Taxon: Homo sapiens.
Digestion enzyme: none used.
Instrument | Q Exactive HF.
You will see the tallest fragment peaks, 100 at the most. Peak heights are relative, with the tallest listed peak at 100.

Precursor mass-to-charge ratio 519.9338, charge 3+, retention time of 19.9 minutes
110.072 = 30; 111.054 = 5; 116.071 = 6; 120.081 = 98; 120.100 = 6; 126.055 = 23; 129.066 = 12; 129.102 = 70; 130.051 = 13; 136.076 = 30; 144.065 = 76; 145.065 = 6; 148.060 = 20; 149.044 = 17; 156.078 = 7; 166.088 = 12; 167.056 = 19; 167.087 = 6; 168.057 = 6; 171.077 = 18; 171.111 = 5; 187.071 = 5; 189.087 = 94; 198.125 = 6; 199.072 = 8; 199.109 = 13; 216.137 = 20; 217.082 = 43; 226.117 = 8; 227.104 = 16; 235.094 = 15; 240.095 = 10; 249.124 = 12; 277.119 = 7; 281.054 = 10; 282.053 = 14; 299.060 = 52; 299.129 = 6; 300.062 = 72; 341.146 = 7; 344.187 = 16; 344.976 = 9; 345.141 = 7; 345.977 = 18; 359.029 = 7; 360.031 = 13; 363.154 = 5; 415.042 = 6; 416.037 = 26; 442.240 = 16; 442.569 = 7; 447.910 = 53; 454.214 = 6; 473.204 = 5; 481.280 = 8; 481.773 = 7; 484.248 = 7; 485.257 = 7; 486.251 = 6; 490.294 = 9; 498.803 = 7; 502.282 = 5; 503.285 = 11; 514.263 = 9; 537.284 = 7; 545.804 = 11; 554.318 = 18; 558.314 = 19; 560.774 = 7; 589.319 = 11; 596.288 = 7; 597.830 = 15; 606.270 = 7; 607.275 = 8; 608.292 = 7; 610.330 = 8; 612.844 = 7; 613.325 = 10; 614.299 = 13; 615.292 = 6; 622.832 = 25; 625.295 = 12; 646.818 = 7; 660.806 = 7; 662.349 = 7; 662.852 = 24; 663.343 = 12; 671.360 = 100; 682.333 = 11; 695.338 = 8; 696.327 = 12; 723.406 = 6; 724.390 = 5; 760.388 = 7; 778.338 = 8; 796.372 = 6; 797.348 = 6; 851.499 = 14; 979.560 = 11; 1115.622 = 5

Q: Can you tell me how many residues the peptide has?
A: 13 residues.

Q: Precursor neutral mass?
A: Multiplying (m/z − 1.00728) by 3 gives a neutral mass of 1556.780 Da.

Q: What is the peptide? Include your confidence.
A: DTPENLRLKQQSE
Confidence in the match: 99%
Other possibilities: none

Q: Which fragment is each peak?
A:
148.060 y1 +E
235.094 y2 +S
363.154 y3 +Q
1115.622 y9
558.314 y9^2
622.832 y10^2 +E
671.360 y11^2 +P
447.910 y11^3
217.082 b2 +DT
662.349 b11^2
130.051 y1-H2O
345.141 y3-H2O
473.204 y4-H2O
662.852 y11-NH3^2
199.072 b2-H2O
589.319 b10-H2O^2
189.087 a2
514.263 p-NH3^3
341.146 internal PEN
610.330 internal PENLR
723.406 internal PENLRL
663.343 y11-NH3^2 13C